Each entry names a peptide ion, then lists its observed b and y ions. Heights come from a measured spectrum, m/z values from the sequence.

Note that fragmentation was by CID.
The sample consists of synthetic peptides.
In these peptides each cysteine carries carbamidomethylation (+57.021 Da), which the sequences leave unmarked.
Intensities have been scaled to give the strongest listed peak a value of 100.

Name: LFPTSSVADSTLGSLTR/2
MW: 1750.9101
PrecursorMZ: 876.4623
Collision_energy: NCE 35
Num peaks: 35
261.160 1 b2
276.167 1 y2
358.213 1 b3
389.251 1 y3
459.260 1 b4
475.251 1 y9(2+)
476.283 1 y4
533.304 5 y5
546.292 1 b5
560.304 1 y11(2+)
633.324 1 b6
646.388 4 y6
647.336 1 y13(2+)
697.860 1 y14(2+)
732.393 5 b7
746.386 100 y15(2+)
747.436 7 y7
803.430 2 b8
819.920 3 y16(2+)
834.468 7 y8
918.457 2 b9
949.495 7 y9
1005.489 1 b10
1020.532 19 y10
1106.536 1 b11
1119.600 5 y11
1206.632 4 y12
1219.620 2 b12
1276.642 1 b13
1293.664 3 y13
1363.674 1 b14
1394.712 1 y14
1476.758 1 b15
1491.765 5 y15
1577.806 1 b16

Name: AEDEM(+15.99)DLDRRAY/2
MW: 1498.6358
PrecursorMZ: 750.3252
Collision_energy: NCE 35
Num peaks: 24
253.118 1 y2
316.114 2 b3
397.219 21 y6(2+)
409.219 7 y3
445.157 5 b4
454.733 3 y7(2+)
528.251 11 y8(2+)
546.219 1 b9(2+)
565.320 100 y4
592.192 15 b5
592.772 50 y9(2+)
624.270 9 b10(2+)
650.285 51 y10(2+)
659.788 12 b11(2+)
680.347 3 y5
707.219 14 b6
793.432 16 y6
820.303 2 b7
908.458 2 y7
935.330 26 b8
1091.431 3 b9
1184.536 1 y9
1299.563 1 y10
1318.569 1 b11

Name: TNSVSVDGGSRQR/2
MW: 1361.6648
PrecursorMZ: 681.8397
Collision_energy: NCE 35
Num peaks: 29
216.098 2 b2
303.130 5 b3
303.178 5 y2
330.680 18 y6(2+)
388.194 3 y7(2+)
402.198 3 b4
437.728 1 y8(2+)
459.279 1 y3
481.244 2 y9(2+)
489.230 2 b5
530.755 4 b11(2+)
530.778 4 y10(2+)
546.311 1 y4
574.294 4 y11(2+)
588.299 3 b6
603.332 2 y5
631.316 2 y12(2+)
660.354 100 y6
703.326 8 b7
760.347 1 b8
775.381 2 y7
817.369 1 b9
874.449 1 y8
904.401 1 b10
961.481 1 y9
1060.502 4 b11
1060.549 4 y10
1147.581 1 y11
1188.560 4 b12